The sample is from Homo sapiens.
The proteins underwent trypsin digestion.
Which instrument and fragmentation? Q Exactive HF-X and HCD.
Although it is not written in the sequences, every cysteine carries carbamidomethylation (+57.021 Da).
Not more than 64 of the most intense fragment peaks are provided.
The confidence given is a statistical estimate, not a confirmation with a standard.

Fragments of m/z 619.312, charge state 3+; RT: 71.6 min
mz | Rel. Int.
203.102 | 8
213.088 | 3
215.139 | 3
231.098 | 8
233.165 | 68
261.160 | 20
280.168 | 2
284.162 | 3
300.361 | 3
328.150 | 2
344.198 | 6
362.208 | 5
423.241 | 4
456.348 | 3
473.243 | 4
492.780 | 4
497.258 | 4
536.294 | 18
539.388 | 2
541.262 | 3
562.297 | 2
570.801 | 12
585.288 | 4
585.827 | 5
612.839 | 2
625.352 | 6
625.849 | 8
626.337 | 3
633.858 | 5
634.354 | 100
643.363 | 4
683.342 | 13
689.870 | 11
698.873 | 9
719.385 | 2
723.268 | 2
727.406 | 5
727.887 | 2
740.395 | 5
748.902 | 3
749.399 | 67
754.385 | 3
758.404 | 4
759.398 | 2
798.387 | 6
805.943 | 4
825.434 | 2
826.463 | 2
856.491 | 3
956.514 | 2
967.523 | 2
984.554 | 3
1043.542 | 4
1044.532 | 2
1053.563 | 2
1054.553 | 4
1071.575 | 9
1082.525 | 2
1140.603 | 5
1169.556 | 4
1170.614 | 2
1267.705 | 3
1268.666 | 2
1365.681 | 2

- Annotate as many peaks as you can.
  y3 (456.35), y9 (1082.53), y10 (1169.56), y10++ (585.29), y12 (1365.68), y12++ (683.34), y14++ (798.39), b2 (261.16), b3 (362.21), y4-H3PO4 (539.39), y7-H3PO4 (856.49), y9-H3PO4 (984.55), y9-H3PO4++ (492.78), y10-H3PO4 (1071.58), y10-H3PO4++ (536.29), y11-H3PO4++ (585.83), y12-H3PO4 (1267.71), y12-H3PO4++ (634.35), y13-H3PO4++ (698.87), y14-H3PO4++ (749.40), y15-H3PO4++ (805.94), b3-H2O (344.20), b4-H2O (473.24), a2 (233.17), internal-TE-CO (203.10), internal-TE-H2O (213.09), internal-IT (215.14), internal-TE (231.10), internal-PVS (284.16), internal-TEP (328.15), internal-PVSGAE (541.26)

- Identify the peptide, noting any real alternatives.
  FITEPVSGAEMGT[Phospho]LR[Label:13C(6)]R[Label:13C(6)], high

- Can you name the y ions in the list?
  y3, y9, y10, y12 and y14.